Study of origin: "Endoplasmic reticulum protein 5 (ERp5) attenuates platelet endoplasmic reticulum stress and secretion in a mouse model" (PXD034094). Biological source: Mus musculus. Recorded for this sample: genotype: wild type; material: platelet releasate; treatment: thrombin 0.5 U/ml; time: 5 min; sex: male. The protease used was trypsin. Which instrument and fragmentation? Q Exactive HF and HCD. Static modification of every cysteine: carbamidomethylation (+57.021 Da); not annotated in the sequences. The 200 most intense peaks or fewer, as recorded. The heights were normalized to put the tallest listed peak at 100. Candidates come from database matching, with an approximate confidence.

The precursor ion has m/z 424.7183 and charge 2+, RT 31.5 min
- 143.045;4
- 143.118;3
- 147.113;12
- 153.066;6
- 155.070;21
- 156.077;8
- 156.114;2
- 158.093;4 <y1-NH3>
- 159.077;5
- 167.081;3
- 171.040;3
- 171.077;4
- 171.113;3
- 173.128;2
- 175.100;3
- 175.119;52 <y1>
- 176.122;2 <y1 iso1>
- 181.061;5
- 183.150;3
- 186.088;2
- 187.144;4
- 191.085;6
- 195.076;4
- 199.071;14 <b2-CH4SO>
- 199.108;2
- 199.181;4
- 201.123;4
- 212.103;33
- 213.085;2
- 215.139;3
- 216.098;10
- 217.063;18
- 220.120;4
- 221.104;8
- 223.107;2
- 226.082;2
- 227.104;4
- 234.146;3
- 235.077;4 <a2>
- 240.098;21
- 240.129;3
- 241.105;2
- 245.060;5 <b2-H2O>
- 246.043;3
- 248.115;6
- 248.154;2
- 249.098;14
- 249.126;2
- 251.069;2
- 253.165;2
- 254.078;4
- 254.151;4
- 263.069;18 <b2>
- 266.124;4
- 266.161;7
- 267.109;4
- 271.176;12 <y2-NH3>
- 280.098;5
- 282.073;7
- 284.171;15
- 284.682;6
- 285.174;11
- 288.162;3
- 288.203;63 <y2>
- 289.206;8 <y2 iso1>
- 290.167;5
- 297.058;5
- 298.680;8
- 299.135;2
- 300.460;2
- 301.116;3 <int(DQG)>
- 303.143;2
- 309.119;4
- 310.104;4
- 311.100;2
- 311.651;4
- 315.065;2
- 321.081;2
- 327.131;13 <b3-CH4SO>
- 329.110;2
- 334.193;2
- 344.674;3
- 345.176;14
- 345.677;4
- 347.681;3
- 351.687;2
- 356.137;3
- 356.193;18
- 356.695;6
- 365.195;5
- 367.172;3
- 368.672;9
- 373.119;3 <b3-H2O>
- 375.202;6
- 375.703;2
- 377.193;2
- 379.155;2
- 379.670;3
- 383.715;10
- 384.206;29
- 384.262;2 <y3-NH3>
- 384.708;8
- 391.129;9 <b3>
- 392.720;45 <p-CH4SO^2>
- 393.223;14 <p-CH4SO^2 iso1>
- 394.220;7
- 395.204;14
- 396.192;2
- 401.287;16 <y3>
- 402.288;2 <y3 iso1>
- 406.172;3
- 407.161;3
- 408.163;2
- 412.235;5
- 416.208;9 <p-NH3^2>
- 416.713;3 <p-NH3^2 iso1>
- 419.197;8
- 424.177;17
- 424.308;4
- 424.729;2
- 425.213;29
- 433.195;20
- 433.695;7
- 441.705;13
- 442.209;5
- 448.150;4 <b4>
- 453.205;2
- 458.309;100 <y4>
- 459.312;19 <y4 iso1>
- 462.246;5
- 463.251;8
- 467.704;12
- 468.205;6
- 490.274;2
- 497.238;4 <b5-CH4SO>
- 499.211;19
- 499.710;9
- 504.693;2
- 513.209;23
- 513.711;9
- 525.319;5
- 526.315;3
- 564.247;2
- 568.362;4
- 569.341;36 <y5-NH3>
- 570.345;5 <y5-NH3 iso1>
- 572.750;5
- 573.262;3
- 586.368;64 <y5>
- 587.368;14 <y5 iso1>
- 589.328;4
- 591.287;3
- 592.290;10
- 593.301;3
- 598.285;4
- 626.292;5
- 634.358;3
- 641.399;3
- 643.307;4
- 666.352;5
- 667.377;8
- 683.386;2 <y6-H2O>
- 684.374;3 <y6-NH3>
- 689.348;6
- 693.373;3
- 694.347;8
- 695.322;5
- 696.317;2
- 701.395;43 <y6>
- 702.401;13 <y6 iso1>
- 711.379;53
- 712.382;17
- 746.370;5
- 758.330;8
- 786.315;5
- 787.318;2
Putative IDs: {"M(+15.99)DQGILR": "99%"}
Modified residues: oxidation on M1 | Theoretical neutral mass: 847.4222 Da | Precursor mass error: -0.2 ppm | Intensity explained: 39% | Cleavages seen: 6 of 6 | Protein match: Platelet glycoprotein V (Gp5, O08742) | Protein positions: 60-66 | Species: Mus musculus | Measured neutral mass: 847.422 Da | Order not shown by the fragments: none